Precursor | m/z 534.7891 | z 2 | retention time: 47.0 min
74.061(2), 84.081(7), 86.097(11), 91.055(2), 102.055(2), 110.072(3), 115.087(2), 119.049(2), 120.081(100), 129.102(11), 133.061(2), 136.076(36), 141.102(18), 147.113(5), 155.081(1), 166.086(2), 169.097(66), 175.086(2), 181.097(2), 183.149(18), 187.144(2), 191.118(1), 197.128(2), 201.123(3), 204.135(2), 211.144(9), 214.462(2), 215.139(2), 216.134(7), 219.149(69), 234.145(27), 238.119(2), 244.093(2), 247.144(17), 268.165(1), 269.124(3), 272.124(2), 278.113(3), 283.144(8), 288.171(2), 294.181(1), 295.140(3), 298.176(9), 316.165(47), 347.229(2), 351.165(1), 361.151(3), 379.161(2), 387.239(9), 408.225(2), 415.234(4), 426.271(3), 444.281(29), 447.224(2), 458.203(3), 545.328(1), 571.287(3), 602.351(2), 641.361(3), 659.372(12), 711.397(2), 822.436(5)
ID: VFYGGTPISK
Assignment confidence: very strong, 99%
Mods: none
Formula: C51H77N11O14
Error: -1.4 ppm
Explained intensity: 65%
Cleavages seen: 8 of 9
Protein match: ATP-dependent RNA helicase SUB2 (SUB2, Q07478)
Species: Saccharomyces cerevisiae
Observed mass: 1067.564 Da
Peptide ends: one end was not made by the enzyme
Stretches of unproven order: V1-F2
Annotated peaks: 74.06 is immonium T | 84.08 is immonium K-NH3 | 86.10 is immonium L/I | 120.08 is immonium F | 129.10 is y1-H2O | 136.08 is immonium Y | 147.11 is y1 | 183.15 is int(PI-CO) | 201.12 is int(IS) | 211.14 is int(PI) | 216.13 is y2-H2O | 219.15 is a2 | 234.15 is y2 | 247.14 is b2 | 278.11 is int(YGG) | 298.18 is int(PIS) | 347.23 is y3 | 379.16 is int(YGGT) | 426.27 is y4-H2O | 444.28 is y4 | 545.33 is y5 | 602.35 is y6 | 641.36 is y7-H2O | 659.37 is y7 | 822.44 is y8

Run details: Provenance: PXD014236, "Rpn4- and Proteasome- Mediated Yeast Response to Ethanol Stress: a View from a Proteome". The biological source of the sample is Saccharomyces cerevisiae. Sample conditions: medium: YPD. The protease used was trypsin. The experiment used Q Exactive HF as its mass spectrometer.